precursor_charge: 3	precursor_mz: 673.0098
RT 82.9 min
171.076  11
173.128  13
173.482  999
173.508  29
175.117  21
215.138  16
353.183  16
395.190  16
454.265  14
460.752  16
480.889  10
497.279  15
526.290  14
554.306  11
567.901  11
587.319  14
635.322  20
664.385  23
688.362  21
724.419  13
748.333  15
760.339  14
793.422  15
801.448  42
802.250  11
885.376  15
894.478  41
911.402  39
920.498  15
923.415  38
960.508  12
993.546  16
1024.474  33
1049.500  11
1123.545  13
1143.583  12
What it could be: {"AM[Dioxidation]REDLYLVTETLTTTK": "35%"}
Precursor neutral mass: 2016.008 Da
Ion assignments:
y6: 664.385
y7: 793.422
y8: 894.478
y9: 993.546
y9++: 497.279
b6: 748.333
b7: 911.402
b8: 1024.474
b9: 1123.545

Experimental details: Biological source: Sus scrofa. Conditions of this sample: material: small intestinal submucosa; treatment: decellularized (commercial). The proteins were cleaved with trypsin. Analysis was carried out on Orbitrap Fusion.